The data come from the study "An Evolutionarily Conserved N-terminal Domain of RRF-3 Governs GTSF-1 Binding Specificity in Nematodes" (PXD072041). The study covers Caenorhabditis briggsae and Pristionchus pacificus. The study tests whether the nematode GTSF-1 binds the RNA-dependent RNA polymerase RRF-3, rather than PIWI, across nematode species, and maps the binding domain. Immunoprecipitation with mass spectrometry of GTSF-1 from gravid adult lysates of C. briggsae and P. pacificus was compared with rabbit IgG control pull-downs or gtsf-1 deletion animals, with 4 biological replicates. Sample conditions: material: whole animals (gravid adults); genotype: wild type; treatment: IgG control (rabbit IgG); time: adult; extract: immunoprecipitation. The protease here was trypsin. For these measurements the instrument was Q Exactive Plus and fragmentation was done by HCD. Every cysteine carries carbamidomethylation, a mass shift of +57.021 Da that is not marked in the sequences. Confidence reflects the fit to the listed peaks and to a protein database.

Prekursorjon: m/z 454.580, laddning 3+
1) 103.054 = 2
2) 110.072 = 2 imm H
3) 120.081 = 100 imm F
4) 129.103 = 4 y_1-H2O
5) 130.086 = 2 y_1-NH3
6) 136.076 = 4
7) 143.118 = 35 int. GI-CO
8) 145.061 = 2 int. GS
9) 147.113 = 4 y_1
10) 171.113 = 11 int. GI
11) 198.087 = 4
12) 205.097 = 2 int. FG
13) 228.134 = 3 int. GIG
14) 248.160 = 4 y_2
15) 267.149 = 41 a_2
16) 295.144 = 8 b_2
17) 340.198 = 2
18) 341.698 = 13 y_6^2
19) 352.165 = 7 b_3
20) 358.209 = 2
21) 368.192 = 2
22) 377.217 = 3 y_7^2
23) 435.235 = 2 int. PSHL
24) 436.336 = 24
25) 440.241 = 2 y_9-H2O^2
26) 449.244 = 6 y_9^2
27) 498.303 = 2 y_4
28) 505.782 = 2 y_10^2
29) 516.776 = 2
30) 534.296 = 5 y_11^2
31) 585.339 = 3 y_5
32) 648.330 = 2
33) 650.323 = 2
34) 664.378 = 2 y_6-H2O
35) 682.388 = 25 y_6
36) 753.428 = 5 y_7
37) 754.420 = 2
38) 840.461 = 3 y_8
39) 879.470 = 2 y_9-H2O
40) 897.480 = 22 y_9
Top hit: FFGIGSAPSHLTK
Certainty: 0.99
Mods: none | Molecular formula: C64H96N16O17 | Explained intensity: 87% | Source protein: UDP-glucose 6-dehydrogenase (WBGene00104188, A0A2A6CGW9) | Position in protein: 1210-1222 | Organism: Pristionchus pacificus